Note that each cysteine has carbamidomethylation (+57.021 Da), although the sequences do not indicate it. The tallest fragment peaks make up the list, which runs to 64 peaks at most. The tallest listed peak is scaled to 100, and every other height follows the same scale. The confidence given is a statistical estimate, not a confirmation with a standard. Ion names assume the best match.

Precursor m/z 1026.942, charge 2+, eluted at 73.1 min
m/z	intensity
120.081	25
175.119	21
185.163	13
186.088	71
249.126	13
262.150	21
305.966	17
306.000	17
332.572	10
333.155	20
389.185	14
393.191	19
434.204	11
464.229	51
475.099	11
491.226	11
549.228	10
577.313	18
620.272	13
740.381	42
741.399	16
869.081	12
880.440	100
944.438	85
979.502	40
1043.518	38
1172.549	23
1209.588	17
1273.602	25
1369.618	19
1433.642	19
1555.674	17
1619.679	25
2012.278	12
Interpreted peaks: 175.119 (y1), 262.150 (y2), 393.191 (y3), 464.229 (y4), 577.313 (y5), 740.381 (y6), 944.438 (y8), 1043.518 (y9), 1172.549 (y10), 1273.602 (y11), 1433.642 (y12), 1619.679 (y14), 186.088 (b2), 333.155 (b3), 434.204 (b4), 491.226 (b5), 620.272 (b6), 880.440 (y8-CH4SO), 979.502 (y9-CH4SO), 1209.588 (y11-CH4SO), 1369.618 (y12-CH4SO), 249.126 (internal-FT), 120.081 (imm F)
Sequences that fit:
#1 ANFTGECTEVGM[Oxidation]YLAMSR (confidence 0.99)
Molecular formula: C85H133N23O30S3 | Monoisotopic mass: 2051.8751 Da | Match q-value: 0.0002 | From protein: Rubrerythrin (CD630_15240, Q18C45) | Residues: 63-80 | Organism: Clostridioides difficile | Neutral mass: 2051.869 Da | Order not fixed by the main ion series: A1-N2, G11-M12

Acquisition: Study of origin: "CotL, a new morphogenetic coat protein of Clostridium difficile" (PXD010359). The sample material stems from Clostridioides difficile 630. Recorded for this sample: strain: 630; material: spores; extract: total spore proteins, urea 8 M. Peptides were generated by digestion with trypsin. Acquisition: HCD on Q Exactive HF.